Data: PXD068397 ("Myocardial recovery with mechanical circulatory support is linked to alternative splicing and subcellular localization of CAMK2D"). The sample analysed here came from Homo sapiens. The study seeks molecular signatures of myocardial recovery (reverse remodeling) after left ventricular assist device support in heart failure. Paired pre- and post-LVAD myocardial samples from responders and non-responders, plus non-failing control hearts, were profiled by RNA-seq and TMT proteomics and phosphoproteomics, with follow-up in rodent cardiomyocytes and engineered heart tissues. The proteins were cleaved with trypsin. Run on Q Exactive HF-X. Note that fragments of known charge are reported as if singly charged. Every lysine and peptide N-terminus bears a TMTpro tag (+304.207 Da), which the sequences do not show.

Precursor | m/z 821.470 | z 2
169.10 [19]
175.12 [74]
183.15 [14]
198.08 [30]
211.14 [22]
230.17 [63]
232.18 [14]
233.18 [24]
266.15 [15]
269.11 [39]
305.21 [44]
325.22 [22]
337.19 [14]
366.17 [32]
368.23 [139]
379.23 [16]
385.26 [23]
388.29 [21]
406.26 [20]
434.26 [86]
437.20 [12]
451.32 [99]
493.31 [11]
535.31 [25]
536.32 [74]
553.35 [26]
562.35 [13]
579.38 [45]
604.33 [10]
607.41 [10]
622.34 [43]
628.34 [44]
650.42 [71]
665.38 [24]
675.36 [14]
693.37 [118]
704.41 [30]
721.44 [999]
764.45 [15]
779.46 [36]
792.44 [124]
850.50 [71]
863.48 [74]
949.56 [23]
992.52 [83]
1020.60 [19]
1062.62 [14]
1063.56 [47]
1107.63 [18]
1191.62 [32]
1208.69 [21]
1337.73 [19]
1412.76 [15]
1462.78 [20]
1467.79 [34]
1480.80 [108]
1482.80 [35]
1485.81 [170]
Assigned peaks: 451.32 y1 +K; 579.38 y2 +Q; 650.42 y3 +A; 779.46 y4 +E; 850.50 y5 +A; 949.56 y6 +V; 1020.60 y7 +A; 1107.63 y8 +S; 1208.69 y9 +T; 434.26 b1 +E; 535.31 b2 +T; 622.34 b3 +S; 693.37 b4 +A; 792.44 b5 +V; 863.48 b6 +A; 992.52 b7 +E; 1063.56 b8 +A; 1191.62 b9 +Q; 562.35 y2-NH3; 604.33 b3-H2O; 675.36 b4-H2O; 406.26 a1; 665.38 a4; 764.45 a5; 305.21 whole tag
Match: ETSAVAEAQK 0.99
Modifications: only the fixed ones; Calculated monoisotopic mass: 1640.9230 Da; Backbone bonds with an ion: 9 of 9; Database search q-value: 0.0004; From protein: N-alpha-acetyltransferase 35, NatC auxiliary subunit (NAA35, Q5VZE5); Precursor neutral mass: 1640.925 Da; Order not fixed by the main ion series: none